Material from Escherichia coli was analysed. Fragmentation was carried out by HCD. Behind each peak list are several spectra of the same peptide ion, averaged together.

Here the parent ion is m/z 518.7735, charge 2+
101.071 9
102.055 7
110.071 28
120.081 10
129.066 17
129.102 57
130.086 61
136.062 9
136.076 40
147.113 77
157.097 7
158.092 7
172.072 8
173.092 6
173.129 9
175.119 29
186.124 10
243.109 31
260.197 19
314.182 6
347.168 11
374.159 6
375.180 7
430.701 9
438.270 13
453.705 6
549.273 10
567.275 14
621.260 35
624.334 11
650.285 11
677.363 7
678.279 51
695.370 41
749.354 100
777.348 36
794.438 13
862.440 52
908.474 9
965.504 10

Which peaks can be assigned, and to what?
147.113 y1, 260.197 y2, 624.334 y6, 695.370 y7, 794.438 y8, 908.474 y9, 965.504 y10, 129.066 b2, 243.109 b3, 621.260 b7, 678.279 b8, 777.348 b9, 129.102 y1-H2O, 130.086 y1-NH3, 677.363 y7-H2O, 101.071 a2, 650.285 a8, 749.354 a9, 157.097 internal GV, 172.072 internal GN

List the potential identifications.
AGNVAADGVIK + a sodium ion in place of a proton (+21.982 Da) (site open) (confidence 99%)

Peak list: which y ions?
y1, y2, y6, y7, y8, y9 and y10.

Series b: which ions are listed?
b2, b3, b7, b8 and b9.